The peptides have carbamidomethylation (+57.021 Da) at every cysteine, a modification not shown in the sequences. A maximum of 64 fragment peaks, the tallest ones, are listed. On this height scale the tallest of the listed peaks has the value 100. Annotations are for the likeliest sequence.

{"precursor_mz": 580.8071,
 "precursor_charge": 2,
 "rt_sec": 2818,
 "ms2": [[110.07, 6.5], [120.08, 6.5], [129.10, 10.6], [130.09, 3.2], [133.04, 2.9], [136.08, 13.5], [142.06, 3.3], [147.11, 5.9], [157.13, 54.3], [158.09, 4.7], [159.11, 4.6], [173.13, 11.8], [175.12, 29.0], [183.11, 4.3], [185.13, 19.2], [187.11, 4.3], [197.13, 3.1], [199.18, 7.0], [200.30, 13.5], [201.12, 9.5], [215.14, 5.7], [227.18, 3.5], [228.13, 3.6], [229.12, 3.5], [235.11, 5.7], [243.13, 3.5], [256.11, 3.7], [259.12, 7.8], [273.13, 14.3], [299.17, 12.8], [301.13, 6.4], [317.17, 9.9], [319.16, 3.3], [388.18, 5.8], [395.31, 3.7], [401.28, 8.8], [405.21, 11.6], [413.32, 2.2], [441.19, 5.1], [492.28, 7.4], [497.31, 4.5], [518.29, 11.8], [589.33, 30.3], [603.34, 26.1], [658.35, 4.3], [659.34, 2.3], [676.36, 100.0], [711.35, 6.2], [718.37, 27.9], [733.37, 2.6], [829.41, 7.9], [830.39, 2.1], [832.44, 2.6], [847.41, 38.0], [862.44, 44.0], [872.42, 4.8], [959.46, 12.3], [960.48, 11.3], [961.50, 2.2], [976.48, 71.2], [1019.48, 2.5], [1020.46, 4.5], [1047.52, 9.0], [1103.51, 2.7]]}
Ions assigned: 157.13 a2; 158.09 y1-NH3; 175.12 y1; 185.13 b2; 197.13 int IT-H2O; 215.14 int IT; 228.13 int IN; 273.13 int NW-CO; 299.17 b3; 301.13 int NW; 388.18 y3-NH3; 405.21 y3; 518.29 y4; 589.33 y5; 658.35 y6-H2O; 659.34 y6-NH3; 676.36 y6; 862.44 y7; 959.46 y8-NH3; 976.48 y8
Peptide candidates:
1. AINWSAITER: 99%
Modified residues: none
Molecular formula: C51H81N15O16
Error: +0.9 ppm
Intensity explained: 57%
Bond coverage: 7 of 9
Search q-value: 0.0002
Observed mass: 1159.600 Da

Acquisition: The specimen is from Apis mellifera. The sample was digested using trypsin. MS instrument: Q Exactive.